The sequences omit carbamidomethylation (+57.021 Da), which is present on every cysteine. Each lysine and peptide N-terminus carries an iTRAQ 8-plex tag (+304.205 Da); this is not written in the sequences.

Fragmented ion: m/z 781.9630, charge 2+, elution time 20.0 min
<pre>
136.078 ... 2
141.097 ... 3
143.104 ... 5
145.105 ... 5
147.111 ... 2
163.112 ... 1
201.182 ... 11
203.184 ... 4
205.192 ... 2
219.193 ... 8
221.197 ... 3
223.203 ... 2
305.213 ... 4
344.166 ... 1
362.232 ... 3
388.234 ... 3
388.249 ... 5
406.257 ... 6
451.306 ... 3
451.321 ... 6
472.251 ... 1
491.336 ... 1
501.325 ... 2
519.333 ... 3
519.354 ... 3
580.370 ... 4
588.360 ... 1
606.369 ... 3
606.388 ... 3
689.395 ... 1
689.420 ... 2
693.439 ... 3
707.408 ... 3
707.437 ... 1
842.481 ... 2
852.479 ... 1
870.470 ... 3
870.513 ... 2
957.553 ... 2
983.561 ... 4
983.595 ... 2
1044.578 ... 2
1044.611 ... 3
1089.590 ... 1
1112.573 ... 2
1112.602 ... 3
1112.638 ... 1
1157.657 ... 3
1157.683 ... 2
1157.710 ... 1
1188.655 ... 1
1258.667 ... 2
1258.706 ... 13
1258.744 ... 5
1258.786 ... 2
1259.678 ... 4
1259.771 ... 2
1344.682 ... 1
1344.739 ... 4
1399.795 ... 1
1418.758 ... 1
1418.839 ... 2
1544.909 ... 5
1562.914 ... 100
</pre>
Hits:
- TLSTYLEK	0.99
Molecular formula: C57[13C]14H119N15[15N]2O21
Error: -4.0 ppm
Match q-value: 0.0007
Source protein: 6-phosphogluconate dehydrogenase, decarboxylating (Ahy_A04g017421, A0A445DAZ1)
Residues: 91-98
Organism: Arachis hypogaea
Order taken from the database: none
Peaks accounted for:
  1562.914 p
  406.257 b1
  451.321 y1
  305.213 tag ion
  983.561 b6
  580.370 y2
  870.470 b5
  1112.602 b7
  693.439 y3
  519.354 b2
  606.369 b3
  1157.683 y7
  1044.578 y6
  136.078 imm(Y)
  689.420 b4-H2O
  501.325 b2-H2O
  957.553 y5
  588.360 b3-H2O
  852.479 b5-H2O
  707.437 b4

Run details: The sample was taken from Arachis hypogaea. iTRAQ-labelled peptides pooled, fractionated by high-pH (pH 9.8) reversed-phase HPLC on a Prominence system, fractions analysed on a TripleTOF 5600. Recorded for this sample: run type: fraction series; material: shell; extract: high-pH reversed-phase peptide fraction; itraq channels: mixed treatment conditions. enzyme=trypsin. The spectra were recorded on TripleTOF 5600.